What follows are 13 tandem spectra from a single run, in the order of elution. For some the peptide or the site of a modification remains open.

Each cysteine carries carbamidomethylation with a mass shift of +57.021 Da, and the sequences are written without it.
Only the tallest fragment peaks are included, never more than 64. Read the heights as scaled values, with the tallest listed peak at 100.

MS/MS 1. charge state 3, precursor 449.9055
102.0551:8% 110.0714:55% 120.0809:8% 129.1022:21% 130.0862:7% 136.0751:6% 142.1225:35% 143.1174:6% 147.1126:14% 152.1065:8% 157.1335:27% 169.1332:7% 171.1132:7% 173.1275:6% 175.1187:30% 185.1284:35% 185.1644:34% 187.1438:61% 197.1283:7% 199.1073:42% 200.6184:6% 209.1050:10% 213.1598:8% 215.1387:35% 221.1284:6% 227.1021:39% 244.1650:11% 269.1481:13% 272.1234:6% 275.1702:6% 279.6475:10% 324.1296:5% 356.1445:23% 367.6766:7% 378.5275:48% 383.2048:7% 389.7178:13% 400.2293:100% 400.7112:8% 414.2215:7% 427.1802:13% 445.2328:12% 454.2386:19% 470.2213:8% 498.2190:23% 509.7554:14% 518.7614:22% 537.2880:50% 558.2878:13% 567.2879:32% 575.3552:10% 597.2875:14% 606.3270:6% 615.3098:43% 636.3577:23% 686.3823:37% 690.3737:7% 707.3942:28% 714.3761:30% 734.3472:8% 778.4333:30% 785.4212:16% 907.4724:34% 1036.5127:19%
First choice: ITPEEAAVHPQR, probability 0.99
Molecular formula: C58H94N18O19
Precursor mass error: +0.3 ppm
Bonds covered: 9 of 11
Species: Amycolatopsis mediterranei
Order not fixed by the main ion series: I1-T2, P10-Q11
Fragment assignments: 102.0551 [imm. E]; 110.0714 [imm. H]; 143.1174 [int(AV-CO)]; 171.1132 [int(AV)]; 175.1187 [y1]; 187.1438 [a2]; 197.1283 [b2-H2O]; 199.1073 [int(TP)]; 200.6184 [y3²⁺]; 215.1387 [b2]; 227.1021 [int(PE)]; 269.1481 [y4²⁺]; 272.1234 [int(EAA)]; 356.1445 [int(PEE)]; 378.5275 [y10³⁺]; 383.2048 [y3-NH3]; 389.7178 [y7²⁺]; 400.2293 [y3]; 427.1802 [int(PEEA)]; 445.2328 [y8-H2O²⁺]; 454.2386 [y8²⁺]; 498.2190 [int(PEEAA)]; 509.7554 [y9-H2O²⁺]; 518.7614 [y9²⁺]; 537.2880 [y4]; 558.2878 [y10-H2O²⁺]; 567.2879 [y10²⁺]; 597.2875 [int(PEEAAV)]; 636.3577 [y5]; 690.3737 [y6-NH3]; 707.3942 [y6]; 778.4333 [y7]; 907.4724 [y8]; 1036.5127 [y9]

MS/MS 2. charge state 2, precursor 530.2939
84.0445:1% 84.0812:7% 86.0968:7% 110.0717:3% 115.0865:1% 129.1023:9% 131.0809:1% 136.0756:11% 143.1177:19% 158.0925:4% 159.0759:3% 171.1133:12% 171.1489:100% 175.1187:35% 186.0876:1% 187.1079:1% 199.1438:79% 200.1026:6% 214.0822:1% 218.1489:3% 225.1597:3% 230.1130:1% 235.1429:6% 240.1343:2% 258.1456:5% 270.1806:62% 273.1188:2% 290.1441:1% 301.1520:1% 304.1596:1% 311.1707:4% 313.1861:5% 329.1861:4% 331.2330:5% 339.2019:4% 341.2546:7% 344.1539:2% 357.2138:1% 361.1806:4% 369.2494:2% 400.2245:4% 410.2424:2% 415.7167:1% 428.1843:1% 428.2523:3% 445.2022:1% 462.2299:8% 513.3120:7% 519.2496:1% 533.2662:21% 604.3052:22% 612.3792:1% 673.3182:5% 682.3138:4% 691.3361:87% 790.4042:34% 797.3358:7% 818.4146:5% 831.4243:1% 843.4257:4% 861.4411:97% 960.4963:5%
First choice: VVAVSAATADR, probability 0.99
Molecular formula: C44H78N14O16
Precursor mass error: +1.2 ppm
Bonds covered: 9 of 10
Species: Amycolatopsis mediterranei
Order not fixed by the main ion series: none
Fragment assignments: 131.0809 [int(SA-CO)]; 143.1177 [int(VA-CO)]; 158.0925 [y1-NH3]; 159.0759 [int(SA)]; 171.1133 [int(VA)]; 171.1489 [a2]; 175.1187 [y1]; 187.1079 [int(VS)]; 199.1438 [b2]; 230.1130 [int(SAA)]; 240.1343 [int(AVS-H2O)]; 258.1456 [int(AVS)]; 270.1806 [b3]; 273.1188 [y2-NH3]; 290.1441 [y2]; 341.2546 [a4]; 344.1539 [y3-NH3]; 357.2138 [int(VAVS)]; 361.1806 [y3]; 369.2494 [b4]; 445.2022 [y4-NH3]; 462.2299 [y4]; 533.2662 [y5]; 604.3052 [y6]; 691.3361 [y7]; 790.4042 [y8]; 843.4257 [y9-H2O]; 861.4411 [y9]

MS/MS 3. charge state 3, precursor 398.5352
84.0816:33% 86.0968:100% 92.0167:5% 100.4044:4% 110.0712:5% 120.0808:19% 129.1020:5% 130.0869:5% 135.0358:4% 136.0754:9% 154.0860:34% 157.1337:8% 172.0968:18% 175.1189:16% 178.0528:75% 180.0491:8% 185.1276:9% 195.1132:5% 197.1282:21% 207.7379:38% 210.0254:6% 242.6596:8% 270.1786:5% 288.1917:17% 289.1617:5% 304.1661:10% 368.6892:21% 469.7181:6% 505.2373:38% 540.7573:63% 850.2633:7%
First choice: IAASDEFRER, probability 0.99
Molecular formula: C50H80N16O18
Precursor mass error: +0.1 ppm
Bonds covered: 6 of 9
Species: Amycolatopsis mediterranei
Order not fixed by the main ion series: S4-D5, E6-R8
Fragment assignments: 86.0968 [imm. L/I]; 120.0808 [imm. F]; 157.1337 [a2]; 175.1189 [y1]; 185.1276 [b2]; 304.1661 [y2]; 368.6892 [y5²⁺]; 469.7181 [y7²⁺]; 505.2373 [y8²⁺]; 540.7573 [y9²⁺]

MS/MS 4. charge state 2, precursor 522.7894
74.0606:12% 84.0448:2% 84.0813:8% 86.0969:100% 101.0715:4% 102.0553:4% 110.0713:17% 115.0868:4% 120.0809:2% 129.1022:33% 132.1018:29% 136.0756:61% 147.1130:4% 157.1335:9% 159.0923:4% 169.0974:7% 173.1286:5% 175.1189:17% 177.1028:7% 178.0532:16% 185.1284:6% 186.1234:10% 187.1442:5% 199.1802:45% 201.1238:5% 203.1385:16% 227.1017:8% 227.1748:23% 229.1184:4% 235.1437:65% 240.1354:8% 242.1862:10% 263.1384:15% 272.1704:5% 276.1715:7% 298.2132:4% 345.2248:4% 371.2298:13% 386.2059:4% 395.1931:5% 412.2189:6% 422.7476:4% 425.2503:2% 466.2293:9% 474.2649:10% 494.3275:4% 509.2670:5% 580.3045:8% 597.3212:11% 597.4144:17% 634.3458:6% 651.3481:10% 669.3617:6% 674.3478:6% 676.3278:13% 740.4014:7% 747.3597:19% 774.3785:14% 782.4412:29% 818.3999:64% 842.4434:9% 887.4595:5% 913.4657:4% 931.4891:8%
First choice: ILAASDEGLR, probability 0.95
Molecular formula: C44H77N13O16
Precursor mass error: +3.0 ppm
Bonds covered: 7 of 9
Species: Amycolatopsis mediterranei
Order not fixed by the main ion series: S5-D6, G8-L9
Fragment assignments: 84.0448 [imm. E-H2O]; 86.0969 [imm. L/I]; 102.0553 [imm. E]; 175.1189 [y1]; 199.1802 [a2]; 227.1748 [b2]; 298.2132 [b3]; 345.2248 [y3]; 474.2649 [y4]; 676.3278 [y6]; 747.3597 [y7]; 818.3999 [y8]; 913.4657 [y9-H2O]; 931.4891 [y9]
Probable second peptide in the scan: YVGKPEPAAL (2+, m/z 522.79): 132.1018 [y1]; 203.1385 [y2]; 263.1384 [b2]; 371.2298 [y4]; 597.3212 [y6]; 674.3478 [b6]; 782.4412 [y8]; 842.4434 [b8]

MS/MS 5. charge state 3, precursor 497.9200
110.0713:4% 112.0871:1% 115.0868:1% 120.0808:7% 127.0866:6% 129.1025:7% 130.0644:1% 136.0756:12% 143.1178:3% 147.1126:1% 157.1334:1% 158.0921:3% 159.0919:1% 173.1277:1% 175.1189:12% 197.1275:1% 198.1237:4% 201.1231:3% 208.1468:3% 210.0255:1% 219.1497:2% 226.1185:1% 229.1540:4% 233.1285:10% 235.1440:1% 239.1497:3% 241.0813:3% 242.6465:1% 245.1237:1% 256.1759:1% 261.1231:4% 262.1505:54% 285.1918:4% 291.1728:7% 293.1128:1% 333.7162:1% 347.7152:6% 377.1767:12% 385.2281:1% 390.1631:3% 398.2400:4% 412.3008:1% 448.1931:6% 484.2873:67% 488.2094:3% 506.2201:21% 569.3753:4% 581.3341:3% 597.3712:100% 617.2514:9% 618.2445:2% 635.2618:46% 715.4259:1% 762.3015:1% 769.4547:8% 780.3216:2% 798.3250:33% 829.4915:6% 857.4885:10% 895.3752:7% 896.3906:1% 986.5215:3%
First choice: VRLDLPYEEDSR, probability 0.99
Molecular formula: C64H102N18O23
Precursor mass error: +1.1 ppm
Bonds covered: 9 of 11
Species: Amycolatopsis mediterranei
Order not fixed by the main ion series: V1-R2, L3-D4
Fragment assignments: 112.0871 [imm. R-NH3]; 120.0808 [b2-NH3²⁺]; 136.0756 [imm. Y]; 158.0921 [y1-NH3]; 175.1189 [y1]; 233.1285 [int(PY-CO)]; 239.1497 [b2-NH3]; 242.6465 [b4²⁺]; 245.1237 [y2-NH3]; 256.1759 [b2]; 261.1231 [int(PY)]; 262.1505 [y2]; 293.1128 [int(YE)]; 347.7152 [b6²⁺]; 377.1767 [y3]; 390.1631 [int(PYE)]; 448.1931 [y7²⁺]; 484.2873 [b4]; 488.2094 [y4-H2O]; 506.2201 [y4]; 569.3753 [a5]; 597.3712 [b5]; 617.2514 [y5-H2O]; 635.2618 [y5]; 780.3216 [y6-H2O]; 798.3250 [y6]; 829.4915 [a7]; 857.4885 [b7]; 895.3752 [y7]; 986.5215 [b8]

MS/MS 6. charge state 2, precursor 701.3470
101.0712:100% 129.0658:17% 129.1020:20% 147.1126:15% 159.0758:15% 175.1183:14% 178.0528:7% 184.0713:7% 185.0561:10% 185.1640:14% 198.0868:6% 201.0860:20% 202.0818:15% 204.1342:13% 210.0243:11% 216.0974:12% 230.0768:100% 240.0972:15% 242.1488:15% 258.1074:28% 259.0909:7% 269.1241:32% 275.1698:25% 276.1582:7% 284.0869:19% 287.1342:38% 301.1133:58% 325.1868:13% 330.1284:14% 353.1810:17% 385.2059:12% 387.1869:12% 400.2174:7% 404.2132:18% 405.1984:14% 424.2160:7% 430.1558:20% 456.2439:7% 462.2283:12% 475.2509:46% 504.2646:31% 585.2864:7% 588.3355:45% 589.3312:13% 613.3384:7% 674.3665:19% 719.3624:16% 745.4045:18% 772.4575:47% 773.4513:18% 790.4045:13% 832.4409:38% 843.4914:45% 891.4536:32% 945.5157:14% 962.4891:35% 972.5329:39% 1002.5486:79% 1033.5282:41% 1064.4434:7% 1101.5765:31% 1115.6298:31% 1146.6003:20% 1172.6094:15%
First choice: NDAEEAAIIAEAGK, probability 0.99
Molecular formula: C58H96N16O24
Precursor mass error: +0.8 ppm
Bonds covered: 11 of 13
Species: Amycolatopsis mediterranei
Order not fixed by the main ion series: N1-D2, A7-I8
Fragment assignments: 129.1020 [y1-H2O]; 147.1126 [y1]; 202.0818 [a2]; 204.1342 [y2]; 230.0768 [b2]; 240.0972 [int(EAG-H2O)]; 258.1074 [int(EAG)]; 275.1698 [y3]; 284.0869 [b3-NH3]; 301.1133 [b3]; 330.1284 [int(AEE)]; 385.2059 [int(EAAI)]; 387.1869 [y4-NH3]; 404.2132 [y4]; 430.1558 [b4]; 475.2509 [y5]; 588.3355 [y6]; 772.4575 [y8]; 843.4914 [y9]; 972.5329 [y10]; 1101.5765 [y11]; 1172.6094 [y12]
Probable second peptide in the scan: ASQLGLSAAVVEEK (2+, m/z 701.38): 159.0758 [b2]; 287.1342 [b3]; 400.2174 [b4]; 405.1984 [y3]; 504.2646 [y4]; 674.3665 [y6]; 745.4045 [y7]; 832.4409 [y8]; 1002.5486 [y10]; 1115.6298 [y11]

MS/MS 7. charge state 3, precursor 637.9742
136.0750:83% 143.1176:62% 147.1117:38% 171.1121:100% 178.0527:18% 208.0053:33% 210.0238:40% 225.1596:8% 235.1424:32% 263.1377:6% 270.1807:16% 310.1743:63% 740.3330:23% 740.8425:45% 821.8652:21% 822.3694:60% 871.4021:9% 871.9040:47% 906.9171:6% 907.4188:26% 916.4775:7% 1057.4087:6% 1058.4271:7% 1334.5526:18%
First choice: VAVYSGDDSRFEYIYK, probability 0.90
Molecular formula: C88H126N20O28
Precursor mass error: -2.2 ppm
Bonds covered: 6 of 15
Species: Amycolatopsis mediterranei
Order not fixed by the main ion series: S5-I14
Fragment assignments: 136.0750 [imm. Y]; 143.1176 [a2]; 147.1117 [y1]; 171.1121 [b2]; 235.1424 [int(VY-CO)]; 263.1377 [int(VY)]; 270.1807 [b3]; 310.1743 [y2]; 740.3330 [y12²⁺]; 821.8652 [y13²⁺]; 871.4021 [y14²⁺]; 906.9171 [y15²⁺]

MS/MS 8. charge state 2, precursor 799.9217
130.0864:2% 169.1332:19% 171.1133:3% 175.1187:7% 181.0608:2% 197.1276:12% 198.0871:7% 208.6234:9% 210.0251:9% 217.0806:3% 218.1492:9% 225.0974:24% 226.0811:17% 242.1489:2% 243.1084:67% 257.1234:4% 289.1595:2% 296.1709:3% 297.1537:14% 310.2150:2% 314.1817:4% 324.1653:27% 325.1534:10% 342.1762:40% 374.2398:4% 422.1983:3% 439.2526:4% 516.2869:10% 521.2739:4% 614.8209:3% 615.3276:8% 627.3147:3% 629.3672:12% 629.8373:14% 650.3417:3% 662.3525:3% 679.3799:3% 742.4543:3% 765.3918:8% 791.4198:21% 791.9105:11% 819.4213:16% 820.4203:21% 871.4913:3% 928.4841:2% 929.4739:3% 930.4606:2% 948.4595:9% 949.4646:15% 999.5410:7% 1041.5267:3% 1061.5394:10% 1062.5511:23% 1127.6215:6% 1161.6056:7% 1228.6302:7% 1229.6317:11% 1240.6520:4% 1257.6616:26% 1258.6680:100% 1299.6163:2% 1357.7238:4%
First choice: QNVPVLEGTSAEGVAK, probability 0.90
Molecular formula: C68H115N19O25
Precursor mass error: -1.4 ppm
Bonds covered: 7 of 15
Species: Amycolatopsis mediterranei
Order not fixed by the main ion series: Q1-N2, P4-V5, G8-E12, G13-V14, A15-K16
Fragment assignments: 130.0864 [y1-NH3]; 169.1332 [int(VP-CO)]; 171.1133 [int(VA)]; 197.1276 [int(VP)]; 218.1492 [y2]; 225.0974 [b2-H2O]; 226.0811 [b2-NH3]; 243.1084 [b2]; 314.1817 [a3]; 324.1653 [b3-H2O]; 325.1534 [b3-NH3]; 342.1762 [b3]; 374.2398 [y4]; 422.1983 [b4-NH3]; 439.2526 [int(PVLE)]; 521.2739 [b5-NH3]; 819.4213 [y9]; 820.4203 [b8-NH3]; 930.4606 [y10-H2O]; 948.4595 [y10]; 1061.5394 [y11]; 1240.6520 [y13-NH3]; 1257.6616 [y13]
Probable second peptide in the scan: SEQQQQEILGAVNR (2+, m/z 800.41): 175.1187 [y1]; 217.0806 [b2]; 289.1595 [y2]; 516.2869 [y5]; 629.3672 [y6]; 742.4543 [y7]; 871.4913 [y8]

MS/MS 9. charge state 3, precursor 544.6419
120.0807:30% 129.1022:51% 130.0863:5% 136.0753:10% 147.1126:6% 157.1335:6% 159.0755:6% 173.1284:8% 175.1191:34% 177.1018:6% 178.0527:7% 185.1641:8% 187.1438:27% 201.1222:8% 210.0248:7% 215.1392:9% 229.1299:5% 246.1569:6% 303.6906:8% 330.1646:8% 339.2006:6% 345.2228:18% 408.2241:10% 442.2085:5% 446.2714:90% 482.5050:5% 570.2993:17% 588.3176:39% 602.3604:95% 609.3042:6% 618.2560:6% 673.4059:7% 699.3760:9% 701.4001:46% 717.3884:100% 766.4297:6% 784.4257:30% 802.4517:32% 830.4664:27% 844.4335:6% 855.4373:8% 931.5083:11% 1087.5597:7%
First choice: KFGGPTITLDGVTVAR, probability 0.99
Molecular formula: C73H122N20O22
Precursor mass error: -0.2 ppm
Bonds covered: 10 of 15
Species: Amycolatopsis mediterranei
Order not fixed by the main ion series: K1-T6
Fragment assignments: 120.0807 [imm. F]; 173.1284 [int(VT-CO)]; 175.1191 [y1]; 187.1438 [int(TI-CO)]; 201.1222 [int(VT)]; 215.1392 [int(TI)]; 229.1299 [y2-NH3]; 246.1569 [y2]; 330.1646 [int(TLD)]; 345.2228 [y3]; 446.2714 [y4]; 570.2993 [b6-H2O]; 588.3176 [b6]; 602.3604 [y6]; 673.4059 [a7]; 699.3760 [y7-H2O]; 701.4001 [b7]; 717.3884 [y7]; 784.4257 [b8-H2O]; 802.4517 [b8]; 830.4664 [y8]; 931.5083 [y9]; 1087.5597 [b11]

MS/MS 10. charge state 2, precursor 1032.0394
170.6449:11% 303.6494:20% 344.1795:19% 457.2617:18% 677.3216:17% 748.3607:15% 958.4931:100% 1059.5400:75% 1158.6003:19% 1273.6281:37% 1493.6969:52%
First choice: LLTELGYDVTPLAGSTAEGR, probability 0.90
Molecular formula: C90H147N23O32
Precursor mass error: +2.9 ppm
Bonds covered: 8 of 19
Species: Amycolatopsis mediterranei
Order not fixed by the main ion series: L1-E4, G6-Y7, P11-L12, G14-R20
Fragment assignments: 344.1795 [int(LTE)]; 457.2617 [b4]; 677.3216 [y7]; 748.3607 [y8]; 958.4931 [y10]; 1059.5400 [y11]; 1158.6003 [y12]; 1273.6281 [y13]; 1493.6969 [y15]

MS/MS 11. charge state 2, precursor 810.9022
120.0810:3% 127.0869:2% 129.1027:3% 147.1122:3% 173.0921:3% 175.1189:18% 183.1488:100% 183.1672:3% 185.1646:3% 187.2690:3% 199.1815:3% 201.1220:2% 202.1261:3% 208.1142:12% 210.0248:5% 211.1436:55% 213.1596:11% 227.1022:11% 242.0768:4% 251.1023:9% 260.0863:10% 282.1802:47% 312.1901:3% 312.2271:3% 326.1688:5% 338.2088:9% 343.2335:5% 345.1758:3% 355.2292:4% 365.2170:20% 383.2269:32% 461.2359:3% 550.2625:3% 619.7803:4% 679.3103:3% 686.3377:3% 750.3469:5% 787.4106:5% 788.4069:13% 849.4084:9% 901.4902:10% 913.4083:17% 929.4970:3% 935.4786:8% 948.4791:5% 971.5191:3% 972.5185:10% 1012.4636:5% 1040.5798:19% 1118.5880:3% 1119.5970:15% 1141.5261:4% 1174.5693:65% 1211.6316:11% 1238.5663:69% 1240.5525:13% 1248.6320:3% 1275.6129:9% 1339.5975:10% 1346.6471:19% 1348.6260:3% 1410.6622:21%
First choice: PIATPEVYAEM[Oxidation]LDR, probability 0.99
Molecular formula: C71H113N17O24S
Precursor mass error: +2.1 ppm
Bonds covered: 10 of 13
Species: Amycolatopsis mediterranei
Order not fixed by the main ion series: P1-I2, M11-D13
Fragment assignments: 173.0921 [int(AT)]; 175.1189 [y1]; 183.1488 [a2]; 211.1436 [b2]; 227.1022 [int(PE)]; 282.1802 [b3]; 326.1688 [int(PEV)]; 365.2170 [b4-H2O]; 383.2269 [b4]; 550.2625 [y4]; 619.7803 [y10²⁺]; 679.3103 [y5]; 750.3469 [y6]; 849.4084 [y7-CH4SO]; 913.4083 [y7]; 948.4791 [y8-CH4SO]; 1012.4636 [y8]; 1141.5261 [y9]; 1174.5693 [y10-CH4SO]; 1238.5663 [y10]; 1275.6129 [y11-CH4SO]; 1339.5975 [y11]; 1346.6471 [y12-CH4SO]; 1410.6622 [y12]

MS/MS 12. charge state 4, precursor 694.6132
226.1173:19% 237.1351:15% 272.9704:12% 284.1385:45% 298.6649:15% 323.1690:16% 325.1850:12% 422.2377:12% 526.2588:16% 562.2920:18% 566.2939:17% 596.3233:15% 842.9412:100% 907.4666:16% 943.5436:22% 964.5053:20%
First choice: SGPPQVPWLEPDIVDHLDALHAGGVR, probability 0.60
Fragment assignments: 226.1173 [int(PQ)]; 284.1385 [int(PW)]; 298.6649 [y6²⁺]; 323.1690 [int(PPQ)]; 325.1850 [int(PQV)]; 422.2377 [int(PPQV)]; 562.2920 [y16³⁺]; 566.2939 [b6]; 596.3233 [y6]; 842.9412 [y16²⁺]; 907.4666 [y17²⁺]

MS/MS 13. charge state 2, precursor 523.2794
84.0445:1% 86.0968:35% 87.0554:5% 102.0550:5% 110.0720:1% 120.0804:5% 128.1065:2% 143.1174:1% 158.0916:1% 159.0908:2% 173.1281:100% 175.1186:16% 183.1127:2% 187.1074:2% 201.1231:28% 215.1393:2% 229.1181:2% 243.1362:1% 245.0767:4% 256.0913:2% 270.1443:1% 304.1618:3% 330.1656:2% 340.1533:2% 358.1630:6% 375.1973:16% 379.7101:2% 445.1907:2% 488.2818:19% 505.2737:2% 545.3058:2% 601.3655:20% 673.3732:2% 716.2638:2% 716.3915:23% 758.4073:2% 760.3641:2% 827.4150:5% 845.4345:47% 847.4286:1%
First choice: SLEDLLAER, probability 0.99
Molecular formula: C44H76N12O17
Precursor mass error: -0.9 ppm
Bonds covered: 7 of 8
Species: Amycolatopsis mediterranei
Order not fixed by the main ion series: S1-L2
Fragment assignments: 84.0445 [imm. E-H2O]; 86.0968 [imm. L/I]; 102.0550 [imm. E]; 158.0916 [y1-NH3]; 173.1281 [a2]; 175.1186 [y1]; 183.1127 [b2-H2O]; 201.1231 [b2]; 229.1181 [int(DL)]; 245.0767 [int(ED)]; 304.1618 [y2]; 330.1656 [b3]; 358.1630 [int(LED)]; 375.1973 [y3]; 445.1907 [b4]; 488.2818 [y4]; 601.3655 [y5]; 716.3915 [y6]; 845.4345 [y7]

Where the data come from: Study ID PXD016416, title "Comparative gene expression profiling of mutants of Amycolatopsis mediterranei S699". In terms of species, the sample is from Amycolatopsis mediterranei S699. Recorded for this sample: material: cells. Enzyme: trypsin. MS instrument: Q Exactive.